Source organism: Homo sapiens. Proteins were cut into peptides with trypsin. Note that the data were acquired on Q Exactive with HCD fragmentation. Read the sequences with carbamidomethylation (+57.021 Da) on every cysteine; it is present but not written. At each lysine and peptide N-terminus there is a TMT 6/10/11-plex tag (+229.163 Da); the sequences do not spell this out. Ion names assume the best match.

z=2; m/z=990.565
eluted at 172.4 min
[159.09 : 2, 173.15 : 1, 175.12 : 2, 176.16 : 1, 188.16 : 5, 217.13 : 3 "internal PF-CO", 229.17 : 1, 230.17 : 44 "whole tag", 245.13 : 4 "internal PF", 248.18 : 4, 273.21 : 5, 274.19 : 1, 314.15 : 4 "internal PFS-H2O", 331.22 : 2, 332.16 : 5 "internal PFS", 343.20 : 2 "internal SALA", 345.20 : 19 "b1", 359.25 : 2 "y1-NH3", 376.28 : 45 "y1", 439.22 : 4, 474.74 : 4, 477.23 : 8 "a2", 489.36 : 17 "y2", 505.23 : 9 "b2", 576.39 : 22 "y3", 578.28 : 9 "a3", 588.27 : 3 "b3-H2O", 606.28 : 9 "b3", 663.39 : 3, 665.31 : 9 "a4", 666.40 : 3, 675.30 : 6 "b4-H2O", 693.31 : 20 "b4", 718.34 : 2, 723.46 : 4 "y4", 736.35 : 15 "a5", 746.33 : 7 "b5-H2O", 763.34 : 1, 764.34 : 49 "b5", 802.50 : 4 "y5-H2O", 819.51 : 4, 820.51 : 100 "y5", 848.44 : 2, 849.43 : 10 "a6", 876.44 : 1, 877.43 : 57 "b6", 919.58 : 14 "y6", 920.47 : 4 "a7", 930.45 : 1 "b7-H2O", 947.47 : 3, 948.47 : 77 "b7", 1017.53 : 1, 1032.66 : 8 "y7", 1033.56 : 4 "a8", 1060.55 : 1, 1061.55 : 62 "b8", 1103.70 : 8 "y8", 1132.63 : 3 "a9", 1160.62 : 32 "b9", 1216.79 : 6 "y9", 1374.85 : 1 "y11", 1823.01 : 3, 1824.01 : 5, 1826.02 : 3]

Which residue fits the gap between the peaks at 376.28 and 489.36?
The residue matching the gap of 113.08 is leucine or isoleucine (L/I), residue mass 113.08.

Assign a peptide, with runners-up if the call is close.
DCTSALALVPFSIK - 99%

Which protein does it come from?
Mitochondrial import receptor subunit TOM34 (TOMM34, Q15785), residues 73 to 86.

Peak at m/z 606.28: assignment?
The ion at m/z 606.28 is b3, corresponding to the first 3 residues (DCT), charge 1+.

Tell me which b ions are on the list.
b1, b2, b3, b4, b5, b6, b7, b8 and b9.